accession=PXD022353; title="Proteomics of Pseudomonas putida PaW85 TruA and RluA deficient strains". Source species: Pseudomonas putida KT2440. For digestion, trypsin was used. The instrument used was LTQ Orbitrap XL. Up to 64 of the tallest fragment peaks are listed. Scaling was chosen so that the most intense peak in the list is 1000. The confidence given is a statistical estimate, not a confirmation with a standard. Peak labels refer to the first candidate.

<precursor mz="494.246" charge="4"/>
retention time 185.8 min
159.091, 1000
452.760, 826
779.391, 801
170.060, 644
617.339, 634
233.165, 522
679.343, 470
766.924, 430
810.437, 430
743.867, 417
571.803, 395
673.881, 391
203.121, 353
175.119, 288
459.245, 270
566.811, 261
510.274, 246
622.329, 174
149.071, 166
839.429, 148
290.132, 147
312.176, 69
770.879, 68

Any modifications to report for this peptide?
Modifications to report: none.

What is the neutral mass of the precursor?
By the relation M = (m/z − 1.00728) × 4, M is 1972.955 Da.

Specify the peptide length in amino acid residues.
Peptide length = 15 residues.

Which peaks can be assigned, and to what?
{"159.091": "imm(W)", "175.119": "y1", "290.132": "a2", "312.176": "y2", "459.245": "y3", "571.803": "y8²⁺", "622.329": "y9²⁺", "679.343": "y10²⁺", "743.867": "y11²⁺", "770.879": "y12-NH3²⁺", "779.391": "y12²⁺", "839.429": "y6"}

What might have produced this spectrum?
1. WMVAENTFRPPWFHR, 0.99

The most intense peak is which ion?
Assignment for m/z 159.091: imm(W), i.e. the immonium ion of tryptophan.